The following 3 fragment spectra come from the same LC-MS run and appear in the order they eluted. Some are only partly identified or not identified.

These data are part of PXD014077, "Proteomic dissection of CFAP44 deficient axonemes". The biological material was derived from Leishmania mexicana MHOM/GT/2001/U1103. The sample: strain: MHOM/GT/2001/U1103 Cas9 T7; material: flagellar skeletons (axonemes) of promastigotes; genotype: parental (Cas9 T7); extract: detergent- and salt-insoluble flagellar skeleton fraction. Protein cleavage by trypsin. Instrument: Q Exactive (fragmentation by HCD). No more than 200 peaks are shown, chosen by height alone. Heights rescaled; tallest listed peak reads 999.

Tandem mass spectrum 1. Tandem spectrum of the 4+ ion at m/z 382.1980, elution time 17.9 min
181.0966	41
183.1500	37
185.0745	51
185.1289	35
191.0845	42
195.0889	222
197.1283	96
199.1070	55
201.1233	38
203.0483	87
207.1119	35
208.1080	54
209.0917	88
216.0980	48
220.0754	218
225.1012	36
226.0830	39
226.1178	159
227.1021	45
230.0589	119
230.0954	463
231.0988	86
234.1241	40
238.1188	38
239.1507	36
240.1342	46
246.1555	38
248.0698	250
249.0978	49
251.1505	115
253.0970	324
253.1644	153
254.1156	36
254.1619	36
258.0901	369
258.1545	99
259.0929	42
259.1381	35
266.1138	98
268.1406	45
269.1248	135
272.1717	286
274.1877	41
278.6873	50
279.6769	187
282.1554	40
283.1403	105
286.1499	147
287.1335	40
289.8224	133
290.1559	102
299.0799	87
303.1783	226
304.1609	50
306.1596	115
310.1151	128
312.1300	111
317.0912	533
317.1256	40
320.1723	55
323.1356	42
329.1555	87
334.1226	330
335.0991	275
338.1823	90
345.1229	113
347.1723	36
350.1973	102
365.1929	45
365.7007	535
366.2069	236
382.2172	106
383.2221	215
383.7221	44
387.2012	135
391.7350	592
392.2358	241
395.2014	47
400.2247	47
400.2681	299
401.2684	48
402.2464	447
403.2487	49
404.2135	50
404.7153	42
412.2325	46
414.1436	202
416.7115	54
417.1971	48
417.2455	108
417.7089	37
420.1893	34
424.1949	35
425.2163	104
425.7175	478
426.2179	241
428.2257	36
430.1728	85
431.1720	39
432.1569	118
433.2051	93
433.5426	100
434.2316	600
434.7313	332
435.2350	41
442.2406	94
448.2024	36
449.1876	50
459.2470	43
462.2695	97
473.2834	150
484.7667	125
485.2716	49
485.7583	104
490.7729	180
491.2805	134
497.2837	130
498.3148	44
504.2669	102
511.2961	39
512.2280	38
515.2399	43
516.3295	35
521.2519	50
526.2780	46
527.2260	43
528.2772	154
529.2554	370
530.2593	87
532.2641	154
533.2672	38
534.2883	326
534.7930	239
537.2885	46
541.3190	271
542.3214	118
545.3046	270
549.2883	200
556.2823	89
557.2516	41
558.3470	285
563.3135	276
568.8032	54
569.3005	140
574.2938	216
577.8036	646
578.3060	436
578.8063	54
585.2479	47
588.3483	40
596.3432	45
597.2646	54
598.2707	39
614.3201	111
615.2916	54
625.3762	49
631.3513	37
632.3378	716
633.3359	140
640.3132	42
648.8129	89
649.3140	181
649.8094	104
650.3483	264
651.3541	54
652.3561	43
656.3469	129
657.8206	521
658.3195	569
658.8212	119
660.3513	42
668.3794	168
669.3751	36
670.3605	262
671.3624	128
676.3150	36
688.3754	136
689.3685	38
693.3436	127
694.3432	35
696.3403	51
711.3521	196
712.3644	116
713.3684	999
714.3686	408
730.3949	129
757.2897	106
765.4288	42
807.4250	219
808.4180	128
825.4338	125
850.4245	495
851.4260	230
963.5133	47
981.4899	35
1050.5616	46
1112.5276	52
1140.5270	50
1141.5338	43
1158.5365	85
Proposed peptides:
1. IPC(+57.02)SSIHGDRVQR at M+1 0.99
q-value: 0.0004
Peak identities: y6-NH3+ = 713.3684; y10++ = 577.8036; y7++ = 434.2316; b6+ = 658.3195; y6++ = 365.7007; internal C(+57.02)SS-H2O = 317.0912; y11++ = 657.8206; y7-NH3+ = 850.4245; y7-NH3++ = 425.7175; y3+ = 402.2464; y10++ M+1 = 578.3060; y6-NH3+ M+1 = 714.3686; y7++ M+1 = 434.7313; y9++ = 534.2883; y4+ = 558.3470; internal C(+57.02)SS = 335.0991; y4-NH3+ = 541.3190; y7-NH3++ M+1 = 426.2179; y9++ M+1 = 534.7930; y7-NH3+ M+1 = 851.4260; y2+ = 303.1783; y4++ = 279.6769; y11-H2O++ M+1 = 649.3140; y8++ = 490.7729; y2-NH3+ = 286.1499; y10-H2O++ M+1 = 569.3005; y7+++ = 289.8224; y5-NH3+ = 656.3469; y6+ = 730.3949; internal HGD = 310.1151; internal PC(+57.02)SS = 432.1569; y4-NH3+ M+1 = 542.3214; internal PC(+57.02)S = 345.1229; internal SSIH = 425.2163; y7+++ M+1 = 290.1559; internal SIH = 338.1823; y11-H2O++ = 648.8129; internal GDR = 329.1555; internal SIH-H2O = 320.1723; y10++ M+2 = 578.8063; y10-H2O++ = 568.8032; y3+ M+1 = 403.2487; y8-NH3+ = 963.5133; internal SIHG = 395.2014; b5-H2O+ = 527.2260; b6-H2O+ = 640.3132; y7++ M+2 = 435.2350; a2+ = 183.1500; internal GDRV = 428.2257

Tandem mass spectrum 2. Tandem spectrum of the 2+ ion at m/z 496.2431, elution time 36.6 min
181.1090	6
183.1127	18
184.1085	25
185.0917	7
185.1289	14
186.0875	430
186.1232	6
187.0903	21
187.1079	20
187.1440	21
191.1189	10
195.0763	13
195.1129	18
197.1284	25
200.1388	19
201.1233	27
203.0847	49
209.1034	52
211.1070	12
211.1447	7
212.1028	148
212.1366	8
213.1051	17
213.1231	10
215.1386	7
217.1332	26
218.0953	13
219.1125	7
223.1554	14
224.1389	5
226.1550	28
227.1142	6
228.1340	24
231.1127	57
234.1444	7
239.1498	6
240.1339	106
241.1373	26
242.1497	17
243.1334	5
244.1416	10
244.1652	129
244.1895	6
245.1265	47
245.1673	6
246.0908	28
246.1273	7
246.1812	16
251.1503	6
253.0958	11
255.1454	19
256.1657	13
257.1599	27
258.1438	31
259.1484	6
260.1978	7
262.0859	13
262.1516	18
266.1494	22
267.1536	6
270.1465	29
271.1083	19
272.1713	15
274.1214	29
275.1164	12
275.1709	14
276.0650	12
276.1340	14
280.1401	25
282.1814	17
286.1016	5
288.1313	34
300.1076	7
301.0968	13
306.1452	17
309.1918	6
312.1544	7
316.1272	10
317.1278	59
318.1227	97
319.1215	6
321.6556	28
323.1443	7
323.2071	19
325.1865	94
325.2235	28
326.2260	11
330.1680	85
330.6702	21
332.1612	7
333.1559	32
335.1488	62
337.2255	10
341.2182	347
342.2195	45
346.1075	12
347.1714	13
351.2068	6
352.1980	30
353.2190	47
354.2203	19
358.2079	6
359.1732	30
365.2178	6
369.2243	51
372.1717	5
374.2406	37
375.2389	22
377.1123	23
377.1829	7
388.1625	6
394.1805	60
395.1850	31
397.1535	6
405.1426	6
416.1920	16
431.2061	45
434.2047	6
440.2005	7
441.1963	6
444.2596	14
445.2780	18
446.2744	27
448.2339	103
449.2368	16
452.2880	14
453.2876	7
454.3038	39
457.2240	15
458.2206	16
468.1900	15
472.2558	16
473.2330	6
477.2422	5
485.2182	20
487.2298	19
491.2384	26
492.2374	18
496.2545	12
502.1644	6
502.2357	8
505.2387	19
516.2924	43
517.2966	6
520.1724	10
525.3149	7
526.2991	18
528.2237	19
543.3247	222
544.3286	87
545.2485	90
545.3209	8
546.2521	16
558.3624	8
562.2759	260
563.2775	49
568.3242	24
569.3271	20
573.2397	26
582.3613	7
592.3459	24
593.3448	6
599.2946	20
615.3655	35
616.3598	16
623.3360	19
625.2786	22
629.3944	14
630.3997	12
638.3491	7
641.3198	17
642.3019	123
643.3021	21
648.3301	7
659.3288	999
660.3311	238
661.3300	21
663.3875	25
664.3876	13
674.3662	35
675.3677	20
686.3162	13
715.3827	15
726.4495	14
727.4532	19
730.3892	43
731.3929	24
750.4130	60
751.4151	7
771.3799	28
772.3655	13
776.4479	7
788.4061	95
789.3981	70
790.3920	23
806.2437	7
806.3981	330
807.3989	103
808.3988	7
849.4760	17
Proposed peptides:
1. AMNMPAISR at M+1 0.75
2. AMN(+0.98)MPAISR 0.05
3. anything else 0.20
Deamidation and a 13C precursor both add about 1 Da.
Peak identities under the best match: y5+ = 543.3247; y7+ = 788.4061; y5+ M+1 = 544.3286; b3+ = 317.1278; b2+ = 203.0847; y2-NH3+ = 245.1265; y6+ = 674.3662; y7-NH3+ = 771.3799; y4+ = 446.2744; y3+ = 375.2389; y6+ M+1 = 675.3677; precursor-NH3++ = 487.2298; y2+ = 262.1516; y5-NH3+ = 526.2991; y2-H2O+ = 244.1416; y5-H2O+ = 525.3149; y2-NH3+ M+1 = 246.1273; y3-NH3+ = 358.2079

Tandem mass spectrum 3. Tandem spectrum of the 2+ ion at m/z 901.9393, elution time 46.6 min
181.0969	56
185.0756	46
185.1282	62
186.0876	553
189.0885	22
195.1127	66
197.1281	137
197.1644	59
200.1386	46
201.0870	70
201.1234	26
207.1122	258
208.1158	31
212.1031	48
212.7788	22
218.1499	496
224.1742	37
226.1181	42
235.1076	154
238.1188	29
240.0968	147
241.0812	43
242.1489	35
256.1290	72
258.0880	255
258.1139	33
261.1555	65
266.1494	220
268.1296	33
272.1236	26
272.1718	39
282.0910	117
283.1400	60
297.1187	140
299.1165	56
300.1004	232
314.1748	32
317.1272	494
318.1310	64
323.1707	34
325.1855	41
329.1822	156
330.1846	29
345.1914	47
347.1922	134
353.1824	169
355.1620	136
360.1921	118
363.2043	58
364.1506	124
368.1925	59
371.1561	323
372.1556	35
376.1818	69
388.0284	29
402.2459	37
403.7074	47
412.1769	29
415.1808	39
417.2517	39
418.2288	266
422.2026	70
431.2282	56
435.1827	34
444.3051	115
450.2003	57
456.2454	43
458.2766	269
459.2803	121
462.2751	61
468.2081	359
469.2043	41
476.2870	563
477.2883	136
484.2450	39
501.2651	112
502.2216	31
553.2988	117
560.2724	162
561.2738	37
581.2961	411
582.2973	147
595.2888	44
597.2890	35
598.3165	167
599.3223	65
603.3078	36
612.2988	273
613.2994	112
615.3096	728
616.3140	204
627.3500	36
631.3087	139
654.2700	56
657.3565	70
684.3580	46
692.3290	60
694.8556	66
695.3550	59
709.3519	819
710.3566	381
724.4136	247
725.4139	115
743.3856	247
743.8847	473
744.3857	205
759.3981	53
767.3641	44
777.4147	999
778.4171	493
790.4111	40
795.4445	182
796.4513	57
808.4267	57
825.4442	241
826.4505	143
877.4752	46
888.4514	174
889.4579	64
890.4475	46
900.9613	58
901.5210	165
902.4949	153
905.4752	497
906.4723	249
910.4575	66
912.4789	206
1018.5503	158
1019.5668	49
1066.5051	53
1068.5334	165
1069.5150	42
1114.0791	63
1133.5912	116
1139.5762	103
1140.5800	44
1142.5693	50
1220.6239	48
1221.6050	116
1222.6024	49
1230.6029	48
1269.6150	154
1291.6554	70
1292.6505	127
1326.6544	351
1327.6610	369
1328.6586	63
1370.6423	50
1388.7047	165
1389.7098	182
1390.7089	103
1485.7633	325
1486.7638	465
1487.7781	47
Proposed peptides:
1. NAMPPASDLQPVYAEAK at M+1 0.99
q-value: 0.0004
Peak identities: y7+ = 777.4147; b2+ = 186.0876; y8+ = 905.4752; y2+ = 218.1499; b3+ = 317.1272; y7+ M+1 = 778.4171; y14++ M+1 = 743.8847; y14+ M+1 = 1486.7638; y5+ = 581.2961; internal PPASD = 468.2081; y14+ = 1485.7633; internal PASD = 371.1561; internal PASDLQ = 612.2988; y4+ = 418.2288; y8+ M+1 = 906.4723; y14++ = 743.3856; b3-NH3+ = 300.1004; internal PPA = 266.1494; y14++ M+2 = 744.3857; y13+ M+1 = 1389.7098; y8-NH3+ = 888.4514; internal PPAS = 353.1824; y13+ = 1388.7047; internal PVYAE = 560.2724; y9+ = 1018.5503; y3-H2O+ = 329.1822; y5+ M+1 = 582.2973; internal PVYAEA = 631.3087; y3+ = 347.1922; y12+ M+1 = 1292.6505; internal YAE = 364.1506; internal PVY = 360.1921; y10+ = 1133.5912; b12+ = 1221.6050; internal PASDLQ M+1 = 613.2994; y9-NH3++ = 501.2651; y13+ M+2 = 1390.7089; internal PAS = 256.1290; y12+ = 1291.6554; y13++ = 694.8556; y8-NH3+ M+1 = 889.4579; b3+ M+1 = 318.1310; y13++ M+1 = 695.3550; b3-H2O+ = 299.1165; internal PVYA = 431.2282; y7-H2O+ = 759.3981; b12+ M+1 = 1222.6024; y11+ = 1220.6239; y14+ M+2 = 1487.7781; y2-H2O+ = 200.1386; internal QPV = 325.1855; internal PVYAE M+1 = 561.2738; internal PASD M+1 = 372.1556; y3-H2O+ M+1 = 330.1846; internal PAS-H2O = 238.1188; internal AEA = 272.1236; y2-NH3+ = 201.1234